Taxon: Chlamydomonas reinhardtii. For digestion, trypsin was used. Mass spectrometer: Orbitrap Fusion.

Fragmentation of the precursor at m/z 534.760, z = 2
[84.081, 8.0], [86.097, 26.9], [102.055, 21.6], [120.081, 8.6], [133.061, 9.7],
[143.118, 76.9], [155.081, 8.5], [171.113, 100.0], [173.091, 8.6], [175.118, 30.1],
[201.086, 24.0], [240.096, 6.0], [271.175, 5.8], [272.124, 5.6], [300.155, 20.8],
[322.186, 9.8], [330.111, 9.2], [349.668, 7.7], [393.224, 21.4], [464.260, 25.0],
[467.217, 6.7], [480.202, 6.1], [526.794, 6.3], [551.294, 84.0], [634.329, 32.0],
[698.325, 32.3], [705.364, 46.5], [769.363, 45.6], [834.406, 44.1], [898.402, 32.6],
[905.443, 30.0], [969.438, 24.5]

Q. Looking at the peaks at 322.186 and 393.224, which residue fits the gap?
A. Gap 71.038: alanine (A), residue mass 71.037.

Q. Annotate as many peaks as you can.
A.
175.118 → y1 +R
322.186 → y2 +F
393.224 → y3 +A
464.260 → y4 +A
551.294 → y5 +S
698.325 → y6 +M(+15.99)
349.668 → y6^2
769.363 → y7 +A
898.402 → y8 +E
969.438 → y9 +A
171.113 → b2 +VA
300.155 → b3 +E
634.329 → y6-CH4SO
705.364 → y7-CH4SO
834.406 → y8-CH4SO
905.443 → y9-CH4SO
143.118 → a2
173.091 → int. AE-CO
201.086 → int. AE
272.124 → int. AEA
102.055 → imm. E
120.081 → imm. F

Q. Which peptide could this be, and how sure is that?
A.
1) VAEAM(+15.99)SAAFR | 0.99

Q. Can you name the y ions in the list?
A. y1, y2, y3, y4, y5, y6, y7, y8 and y9.

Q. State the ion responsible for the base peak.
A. m/z 171.113 is assigned as b2, that is, the first 2 residues (VA), charge 1+.

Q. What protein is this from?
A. Homoserine kinase (CHLRE_02g082200v5, A0A2K3E0L4), residues 368 to 377; the same sequence is also encoded elsewhere (other genes: 2).

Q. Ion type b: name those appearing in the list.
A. b2 and b3.